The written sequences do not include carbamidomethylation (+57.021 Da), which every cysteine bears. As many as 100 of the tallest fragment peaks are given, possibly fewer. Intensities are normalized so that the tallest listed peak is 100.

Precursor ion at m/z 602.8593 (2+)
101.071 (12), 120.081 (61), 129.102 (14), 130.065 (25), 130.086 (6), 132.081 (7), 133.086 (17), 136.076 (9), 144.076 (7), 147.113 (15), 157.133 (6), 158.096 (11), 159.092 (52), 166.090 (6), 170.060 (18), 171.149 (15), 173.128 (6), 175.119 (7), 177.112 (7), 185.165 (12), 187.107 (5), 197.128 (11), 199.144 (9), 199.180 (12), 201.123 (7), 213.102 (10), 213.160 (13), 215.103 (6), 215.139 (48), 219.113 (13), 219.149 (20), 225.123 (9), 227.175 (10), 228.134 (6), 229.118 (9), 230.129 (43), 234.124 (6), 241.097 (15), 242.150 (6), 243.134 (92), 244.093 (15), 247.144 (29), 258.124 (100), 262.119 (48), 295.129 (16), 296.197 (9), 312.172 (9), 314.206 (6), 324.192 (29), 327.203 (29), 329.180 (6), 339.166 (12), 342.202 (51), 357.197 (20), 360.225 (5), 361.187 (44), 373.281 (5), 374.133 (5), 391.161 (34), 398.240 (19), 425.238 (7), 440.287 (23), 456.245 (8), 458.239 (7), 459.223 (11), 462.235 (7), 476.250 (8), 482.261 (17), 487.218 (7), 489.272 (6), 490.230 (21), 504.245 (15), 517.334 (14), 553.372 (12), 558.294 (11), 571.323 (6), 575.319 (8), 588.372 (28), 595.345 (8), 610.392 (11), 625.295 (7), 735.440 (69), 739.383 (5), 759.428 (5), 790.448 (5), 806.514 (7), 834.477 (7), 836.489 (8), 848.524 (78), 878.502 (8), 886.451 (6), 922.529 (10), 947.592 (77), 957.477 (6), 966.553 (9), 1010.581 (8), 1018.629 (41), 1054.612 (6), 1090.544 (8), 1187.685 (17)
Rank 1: WAVLFAGSLLK
Confidence: 0.99
Chemical formula: C60H93N13O13 | Theoretical neutral mass: 1203.7016 Da | Intensity explained: 35% | Cleavages seen: 8 of 10 | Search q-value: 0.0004 | Precursor neutral mass: 1203.704 Da | Stretches of unproven order: G7-S8
Interpreted peaks:
- 147.113: y1
- 373.281: y3
- 517.334: y5
- 588.372: y6
- 735.440: y7
- 848.524: y8
- 947.592: y9
- 1018.629: y10
- 258.124: b2
- 129.102: y1-H2O
- 130.086: y1-NH3
- 230.129: a2
- 296.197: internal SLL-H2O
- 314.206: internal SLL
- 329.180: internal AGSL
- 120.081: F immonium
- 159.092: W immonium

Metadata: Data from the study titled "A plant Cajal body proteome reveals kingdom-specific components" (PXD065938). This sample is of Nicotiana benthamiana origin. The sample: material: leaf nuclear fractions and isolated Cajal bodies; extract: fluorescence-activated sorted nuclei and particles, crosslink reversed; method: label-free, Orbitrap Exploris 480, top20 HCD; pooled peak list. enzyme=trypsin. Peaks come from MaxQuant's processed lists, in which most multiply charged fragments are given as 1+.